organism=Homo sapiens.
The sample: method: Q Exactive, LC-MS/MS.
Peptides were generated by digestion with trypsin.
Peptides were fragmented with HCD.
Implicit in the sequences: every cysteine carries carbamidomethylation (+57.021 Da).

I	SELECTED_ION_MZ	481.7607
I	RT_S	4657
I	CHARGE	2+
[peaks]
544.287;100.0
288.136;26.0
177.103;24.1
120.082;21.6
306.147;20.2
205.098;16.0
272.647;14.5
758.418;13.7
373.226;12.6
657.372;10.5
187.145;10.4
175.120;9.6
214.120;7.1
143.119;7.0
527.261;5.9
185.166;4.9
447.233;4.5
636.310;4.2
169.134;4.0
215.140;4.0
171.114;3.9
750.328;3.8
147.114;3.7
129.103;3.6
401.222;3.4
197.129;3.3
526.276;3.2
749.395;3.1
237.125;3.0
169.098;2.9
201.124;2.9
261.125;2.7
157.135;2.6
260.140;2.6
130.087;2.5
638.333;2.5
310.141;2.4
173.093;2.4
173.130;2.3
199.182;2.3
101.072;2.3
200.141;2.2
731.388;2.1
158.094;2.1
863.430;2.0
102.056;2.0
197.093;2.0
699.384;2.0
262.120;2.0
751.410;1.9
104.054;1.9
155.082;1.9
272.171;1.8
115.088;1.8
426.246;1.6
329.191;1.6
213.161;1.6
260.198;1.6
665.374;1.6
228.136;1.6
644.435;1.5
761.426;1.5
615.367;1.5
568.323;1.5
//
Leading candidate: GFTLPSNAR (prob. 99%)
Precursor mass error: +9.0 ppm | Cleavages seen: 5 of 8 | From protein: Centrosomal protein of 131 kDa (CEP131, Q9UPN4) | Residues: 135-143 | Precursor neutral mass: 961.507 Da | Stretches of unproven order: G1-F2, S6-A8
Annotated peaks: immonium F (120.08) | y_1-NH3 (158.09) | y_1 (175.12) | a_2 (177.10) | internal TL-CO (187.15) | internal TL-H2O (197.13) | b_2 (205.10) | internal TL (215.14) | y_5 2+ (272.65) | b_3-H2O (288.14) | b_3 (306.15) | y_6 2+ (329.19) | b_4-H2O (401.22) | y_4 (447.23) | y_5-H2O (526.28) | y_5-NH3 (527.26) | y_5 (544.29) | y_6 (657.37) | y_7 (758.42)